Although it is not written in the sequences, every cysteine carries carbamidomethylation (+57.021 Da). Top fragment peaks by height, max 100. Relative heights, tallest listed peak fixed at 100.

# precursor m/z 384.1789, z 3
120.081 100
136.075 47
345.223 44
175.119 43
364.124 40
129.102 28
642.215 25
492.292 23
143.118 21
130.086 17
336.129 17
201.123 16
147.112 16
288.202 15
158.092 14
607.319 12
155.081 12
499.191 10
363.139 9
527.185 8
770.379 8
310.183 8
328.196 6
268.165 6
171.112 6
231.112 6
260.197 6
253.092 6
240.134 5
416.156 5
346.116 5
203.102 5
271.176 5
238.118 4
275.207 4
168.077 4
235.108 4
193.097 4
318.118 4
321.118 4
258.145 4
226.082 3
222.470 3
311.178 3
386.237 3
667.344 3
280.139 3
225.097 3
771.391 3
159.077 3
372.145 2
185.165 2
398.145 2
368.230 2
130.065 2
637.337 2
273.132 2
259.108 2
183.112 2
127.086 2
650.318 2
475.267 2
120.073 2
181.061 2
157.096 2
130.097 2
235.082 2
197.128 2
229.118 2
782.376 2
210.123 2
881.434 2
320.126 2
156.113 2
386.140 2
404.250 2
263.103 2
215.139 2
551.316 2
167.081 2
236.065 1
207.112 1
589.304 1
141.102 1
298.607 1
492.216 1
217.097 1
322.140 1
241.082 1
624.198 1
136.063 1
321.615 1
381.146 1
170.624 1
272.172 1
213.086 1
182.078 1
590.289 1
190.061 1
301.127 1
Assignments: immonium F 120.081 | immonium Y 136.075 | internal GL-CO 143.118 | y1-NH3 158.092 | internal GL 171.112 | y1 175.119 | internal DH-CO 225.097 | b2-H2O 226.082 | internal DF-CO 235.108 | internal DH 253.092 | internal DF 263.103 | y2-NH3 271.176 | internal HY-CO 273.132 | y2 288.202 | internal HY 301.127 | internal DFG 320.126 | b5-H2O 2+ 321.118 | b5-NH3 2+ 321.615 | y3-NH3 328.196 | y3 345.223 | b3-H2O 363.139 | b3-NH3 364.124 | b3 381.146 | internal DHY 416.156 | y4-NH3 475.267 | y4 492.292 | b4-NH3 527.185 | y5-H2O 589.304 | y5-NH3 590.289 | y5 607.319 | b5-NH3 642.215 | y6 770.379
Interpretation: QDHYDFGLR, 99%
PTMs: none
Calculated mass: 1149.5203 Da
Precursor mass error: -4.7 ppm
Intensity explained: 63%
Bonds covered: 6 of 8
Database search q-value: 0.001
Species: Mus musculus
Neutral mass: 1149.515 Da
Stretches of unproven order: Q1-H3

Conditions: Sample: Mus musculus. Conditions of this sample: material: male germ cells; time: round spermatids; fraction: fraction 1. Protease for the digest: trypsin. Mass spectrometer: Q Exactive HF. Fragmentation method: HCD.